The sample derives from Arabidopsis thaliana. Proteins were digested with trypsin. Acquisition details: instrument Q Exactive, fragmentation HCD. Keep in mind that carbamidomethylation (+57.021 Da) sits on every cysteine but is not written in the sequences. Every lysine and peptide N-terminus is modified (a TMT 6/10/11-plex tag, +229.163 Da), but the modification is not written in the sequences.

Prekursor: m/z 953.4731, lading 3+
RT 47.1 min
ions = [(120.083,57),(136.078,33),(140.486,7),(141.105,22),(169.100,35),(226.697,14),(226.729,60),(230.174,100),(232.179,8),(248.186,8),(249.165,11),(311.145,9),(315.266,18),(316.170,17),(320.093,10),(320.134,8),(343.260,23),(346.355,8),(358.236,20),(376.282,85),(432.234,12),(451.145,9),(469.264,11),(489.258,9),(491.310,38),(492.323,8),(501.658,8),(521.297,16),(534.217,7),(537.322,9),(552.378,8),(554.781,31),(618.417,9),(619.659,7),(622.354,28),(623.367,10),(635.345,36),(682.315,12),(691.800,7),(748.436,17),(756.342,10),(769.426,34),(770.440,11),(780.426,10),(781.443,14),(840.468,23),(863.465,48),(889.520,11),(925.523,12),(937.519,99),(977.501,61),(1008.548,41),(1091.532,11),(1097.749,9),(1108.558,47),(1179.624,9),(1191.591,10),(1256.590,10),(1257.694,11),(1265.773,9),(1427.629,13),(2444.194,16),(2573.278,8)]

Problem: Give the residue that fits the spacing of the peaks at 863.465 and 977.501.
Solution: Taking the difference yields 114.036, in agreement with asparagine (N), residue mass 114.043.

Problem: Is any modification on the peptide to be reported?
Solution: Yes. Modification(s): oxidation on M8.

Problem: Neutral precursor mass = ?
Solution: It is 2857.397 Da, since (m/z − 1.00728) × 3 gives that value.

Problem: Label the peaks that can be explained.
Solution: {"376.282": "y1", "491.310": "y2", "622.354": "y3", "769.426": "y4", "840.468": "y5", "937.519": "y6", "469.264": "y6^2", "1008.548": "y7", "358.236": "b1", "521.297": "b2", "635.345": "b3", "748.436": "b4", "863.465": "b5", "977.501": "b6", "1108.558": "b7", "1427.629": "b10", "1091.532": "b7-NH3", "1191.591": "b8-CH4SO", "141.105": "AP-CO internal", "169.100": "AP internal", "311.145": "FY internal", "316.170": "PAF internal", "320.093": "M(+15.99)DG internal", "320.134": "DGF internal", "451.145": "MM(+15.99)DG internal", "120.083": "imm. F", "136.078": "imm. Y", "230.174": "cleaved tag", "623.367": "y3 iso1", "770.440": "y4 iso1"}

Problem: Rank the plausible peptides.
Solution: QYNLDNMM(+15.99)DGFYIAPAFMDK (99%)

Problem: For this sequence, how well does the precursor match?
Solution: Theory gives m/z 953.4583; the error is then +15.5 ppm.